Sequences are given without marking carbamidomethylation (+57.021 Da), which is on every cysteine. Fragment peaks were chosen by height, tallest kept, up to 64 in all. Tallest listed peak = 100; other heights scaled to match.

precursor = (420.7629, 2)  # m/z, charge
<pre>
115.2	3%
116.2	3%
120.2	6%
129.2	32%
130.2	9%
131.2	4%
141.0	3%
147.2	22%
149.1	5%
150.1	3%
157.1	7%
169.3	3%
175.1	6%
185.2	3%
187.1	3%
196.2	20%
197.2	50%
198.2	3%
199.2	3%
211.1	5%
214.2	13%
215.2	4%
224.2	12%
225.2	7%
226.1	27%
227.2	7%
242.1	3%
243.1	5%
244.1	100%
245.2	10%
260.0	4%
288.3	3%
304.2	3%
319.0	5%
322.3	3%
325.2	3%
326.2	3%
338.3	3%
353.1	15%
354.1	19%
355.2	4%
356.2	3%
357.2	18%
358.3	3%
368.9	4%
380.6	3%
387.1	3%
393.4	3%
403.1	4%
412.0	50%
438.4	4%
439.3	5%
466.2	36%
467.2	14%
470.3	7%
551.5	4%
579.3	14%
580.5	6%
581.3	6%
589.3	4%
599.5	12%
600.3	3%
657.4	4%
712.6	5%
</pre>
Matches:
- QIELLPK | almost certain
Modified residues: none
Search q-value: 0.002
Measured neutral mass: 839.511 Da
Order not fixed by the main ion series: Q1-I2
Matched peaks:
  129.2 y(1)-H2O
  147.2 y(1)
  214.2 a(2)
  224.2 b(2)-H2O
  226.1 y(2)-H2O
  242.1 b(2)
  244.1 y(2)
  353.1 b(3)-H2O
  354.1 b(3)-NH3
  355.2 b(3)-NH3 isotope
  357.2 y(3)
  358.3 y(3) isotope
  412.0 prec-H2O++
  466.2 b(4)-H2O
  470.3 y(4)
  579.3 b(5)-H2O
  580.5 b(5)-H2O isotope
  581.3 y(5)-H2O
  599.5 y(5)
  600.3 y(5) isotope

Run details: The sample was prepared from Methylorubrum extorquens PA1. Digestion of the proteins employed trypsin. Instrument used: Orbitrap Fusion. Fragmentation used: HCD. Fragment m/z values are accurate only to about 0.5.